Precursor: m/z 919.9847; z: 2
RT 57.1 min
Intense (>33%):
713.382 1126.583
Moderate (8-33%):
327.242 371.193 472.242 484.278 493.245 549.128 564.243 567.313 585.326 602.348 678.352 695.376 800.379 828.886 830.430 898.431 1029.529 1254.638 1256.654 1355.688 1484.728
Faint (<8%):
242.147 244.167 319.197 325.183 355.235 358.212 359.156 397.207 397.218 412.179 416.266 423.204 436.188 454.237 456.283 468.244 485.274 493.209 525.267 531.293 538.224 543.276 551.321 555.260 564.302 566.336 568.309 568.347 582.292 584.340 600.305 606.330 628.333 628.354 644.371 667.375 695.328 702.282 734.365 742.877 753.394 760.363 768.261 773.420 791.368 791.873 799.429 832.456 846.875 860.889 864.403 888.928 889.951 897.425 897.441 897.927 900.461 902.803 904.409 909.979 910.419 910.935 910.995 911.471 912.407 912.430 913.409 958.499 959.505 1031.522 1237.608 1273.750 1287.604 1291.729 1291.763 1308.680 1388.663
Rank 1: AVAIETQPAQGELDAVAR
Probability correct: 99%
Modified residues: none | Theoretical neutral mass: 1837.9534 Da | Matched intensity: 49% | Backbone bonds with an ion: 12 of 17 | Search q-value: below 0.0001 | Protein: Microtubule-associated protein 6 (MAP6, Q96JE9) | Species: Homo sapiens | Stretches of unproven order: A1-A3, A15-R18
Ions assigned: {"b3": 242.15, "a4": 327.24, "b4": 355.24, "internal ETQ": 359.16, "y4": 416.27, "a5": 456.28, "internal IETQ": 472.24, "b5": 484.28, "y5": 531.29, "b6-H2O": 567.31, "b6": 585.33, "y6": 644.37, "y13++": 678.35, "b7-H2O": 695.38, "b7": 713.38, "y14-NH3++": 734.37, "y14++": 742.88, "y7": 773.42, "y8": 830.43, "precursor-H2O++": 911.00, "precursor-NH3++": 911.47, "y9": 958.50, "y9 M+1": 959.51, "y10": 1029.53, "y11": 1126.58, "y12-NH3": 1237.61, "y12": 1254.64, "b13": 1308.68, "y13": 1355.69, "y14": 1484.73}

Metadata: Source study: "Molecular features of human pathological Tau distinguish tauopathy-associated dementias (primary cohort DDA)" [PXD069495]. Sample source (organism): Homo sapiens. Sample details: material: cerebral cortex; clinical group: chronic traumatic encephalopathy; extract: sarkosyl-insoluble fraction. The enzyme used for digestion was trypsin. MS instrument: timsTOF Pro.